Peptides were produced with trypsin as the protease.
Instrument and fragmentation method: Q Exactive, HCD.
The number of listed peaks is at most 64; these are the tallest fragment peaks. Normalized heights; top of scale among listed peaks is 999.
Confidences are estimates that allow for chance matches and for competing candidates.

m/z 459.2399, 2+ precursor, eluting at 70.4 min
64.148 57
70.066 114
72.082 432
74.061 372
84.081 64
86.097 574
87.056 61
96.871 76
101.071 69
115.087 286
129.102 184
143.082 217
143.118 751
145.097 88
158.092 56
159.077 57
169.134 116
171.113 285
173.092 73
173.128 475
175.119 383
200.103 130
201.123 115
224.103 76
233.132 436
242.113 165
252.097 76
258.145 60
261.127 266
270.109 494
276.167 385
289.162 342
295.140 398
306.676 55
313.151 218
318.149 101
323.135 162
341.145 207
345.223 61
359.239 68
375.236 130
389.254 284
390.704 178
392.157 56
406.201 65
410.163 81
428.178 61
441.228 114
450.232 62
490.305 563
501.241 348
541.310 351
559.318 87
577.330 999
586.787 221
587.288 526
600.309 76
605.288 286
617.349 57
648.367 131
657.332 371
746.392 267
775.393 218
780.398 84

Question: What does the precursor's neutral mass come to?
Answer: Applying (m/z − 1.00728) × 2 yields 916.465 Da.

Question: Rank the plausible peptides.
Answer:
  (pyro)-QGTASTLTR: 99%

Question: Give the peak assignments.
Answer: 577.330 y5 | 86.097 imm L/I | 270.109 b3 | 276.167 y2 | 175.119 y1 | 74.061 imm T | 389.254 y3 | 313.151 a4 | 341.145 b4 | 242.113 a3 | 323.135 b4-18 | 648.367 y6 | 559.318 y5-18 | 410.163 b5-18 | 252.097 b3-18 | 101.071 imm Q | 450.232 parent-18^2+ | 428.178 b5 | 158.092 y1-17
Probable co-eluting peptide: M(ox)LGVPDNR, charge 2, m/z 459.23; its peaks: 261.127 b2 | 289.162 y2 | 318.149 b3 | 501.241 y4 | 600.309 y5 | 657.332 y6